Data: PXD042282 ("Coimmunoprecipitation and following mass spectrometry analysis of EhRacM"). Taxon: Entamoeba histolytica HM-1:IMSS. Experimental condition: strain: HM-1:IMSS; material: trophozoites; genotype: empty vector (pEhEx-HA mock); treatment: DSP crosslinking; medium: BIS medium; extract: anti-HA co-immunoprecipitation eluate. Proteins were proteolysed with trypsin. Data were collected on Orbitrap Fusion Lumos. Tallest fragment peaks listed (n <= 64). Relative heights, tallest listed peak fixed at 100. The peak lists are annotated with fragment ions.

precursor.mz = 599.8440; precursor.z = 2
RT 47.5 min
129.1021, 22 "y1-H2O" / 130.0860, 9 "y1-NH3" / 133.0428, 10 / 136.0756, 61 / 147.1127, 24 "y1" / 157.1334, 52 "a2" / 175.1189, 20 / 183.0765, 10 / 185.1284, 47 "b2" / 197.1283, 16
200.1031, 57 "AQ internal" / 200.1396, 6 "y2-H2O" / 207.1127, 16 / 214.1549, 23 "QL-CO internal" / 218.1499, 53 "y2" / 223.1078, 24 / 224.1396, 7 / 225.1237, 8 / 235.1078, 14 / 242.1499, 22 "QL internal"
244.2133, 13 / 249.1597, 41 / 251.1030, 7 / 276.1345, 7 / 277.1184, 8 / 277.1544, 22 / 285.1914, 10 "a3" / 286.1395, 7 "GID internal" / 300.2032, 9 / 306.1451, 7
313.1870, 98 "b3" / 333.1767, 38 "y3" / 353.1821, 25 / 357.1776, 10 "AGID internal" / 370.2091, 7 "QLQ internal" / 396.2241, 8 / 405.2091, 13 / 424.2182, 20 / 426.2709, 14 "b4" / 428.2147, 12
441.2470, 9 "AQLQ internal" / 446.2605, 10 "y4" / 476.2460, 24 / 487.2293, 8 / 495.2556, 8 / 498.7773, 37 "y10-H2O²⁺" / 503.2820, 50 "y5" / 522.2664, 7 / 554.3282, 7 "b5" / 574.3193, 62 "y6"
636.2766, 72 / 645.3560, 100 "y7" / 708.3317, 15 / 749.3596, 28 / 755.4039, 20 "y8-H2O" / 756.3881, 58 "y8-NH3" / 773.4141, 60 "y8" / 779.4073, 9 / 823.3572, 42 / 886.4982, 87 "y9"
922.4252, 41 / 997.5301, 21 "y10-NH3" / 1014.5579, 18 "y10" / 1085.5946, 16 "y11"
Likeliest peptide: LAQLQAAGIDAK
Confidence: 99%
Other possibilities: none close
PTMs: none
Molecular formula: C52H91N15O17
Calculated mass: 1197.6717 Da
From protein: phosphoglycerate mutase (2,3-diphosphoglycerate-independent) (EHI_050940, C4LTW4)
Protein's organism: Entamoeba histolytica
Neutral mass: 1197.673 Da
Further peaks fit a co-eluting peptide: SYVHM[Oxidation]LNSTLC[Carbamidomethyl]ATER/3 at m/z 599.95, with 175.1189 (y1) | 251.1030 (b2) | 405.2091 (y3) | 476.2460 (y4) | 487.2293 (b4) | 636.2766 (y5) | 749.3596 (y6)